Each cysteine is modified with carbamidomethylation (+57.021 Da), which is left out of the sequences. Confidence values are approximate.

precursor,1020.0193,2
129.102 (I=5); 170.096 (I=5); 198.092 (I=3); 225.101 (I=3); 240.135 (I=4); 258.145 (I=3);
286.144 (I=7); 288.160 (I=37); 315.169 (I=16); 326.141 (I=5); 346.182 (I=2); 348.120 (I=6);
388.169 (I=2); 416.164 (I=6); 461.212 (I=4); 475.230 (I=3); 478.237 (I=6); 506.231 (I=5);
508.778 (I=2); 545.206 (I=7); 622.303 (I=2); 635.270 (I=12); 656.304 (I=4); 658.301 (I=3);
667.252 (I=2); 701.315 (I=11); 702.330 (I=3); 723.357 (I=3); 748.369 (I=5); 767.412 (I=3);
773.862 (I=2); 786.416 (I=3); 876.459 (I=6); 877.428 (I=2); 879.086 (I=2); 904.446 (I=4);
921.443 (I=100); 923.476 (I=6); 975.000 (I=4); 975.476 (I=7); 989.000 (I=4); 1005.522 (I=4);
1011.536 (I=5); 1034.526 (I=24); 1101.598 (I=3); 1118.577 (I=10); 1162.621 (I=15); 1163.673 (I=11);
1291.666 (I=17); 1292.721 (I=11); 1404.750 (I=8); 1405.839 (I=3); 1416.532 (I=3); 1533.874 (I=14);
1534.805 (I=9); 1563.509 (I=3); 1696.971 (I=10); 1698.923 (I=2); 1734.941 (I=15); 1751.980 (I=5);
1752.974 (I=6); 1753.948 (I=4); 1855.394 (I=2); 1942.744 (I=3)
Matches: {"RWYEIEKIPTTFENGR": "99%"}
Molecular formula: C93H139N25O27
Monoisotopic mass: 2038.0272 Da
Mass error: -1.6 ppm
Bond coverage: 10 of 15
From protein: Apolipoprotein D (APOD, P05090)
Position in protein: 45-60
Species: Homo sapiens
Residues the ladder does not order: R1-Y3, P9-T11, G15-R16
Ions assigned: {"346.182": "y3", "475.230": "y4", "622.303": "y5", "748.369": "b5", "767.412": "y13(2+)", "877.428": "b6", "904.446": "b14(2+)", "921.443": "y8", "1005.522": "b7", "1034.526": "y9", "1118.577": "b8", "1162.621": "y10", "1291.666": "y11", "1404.750": "y12"}

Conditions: The sample material stems from Homo sapiens. Fragmentation: HCD.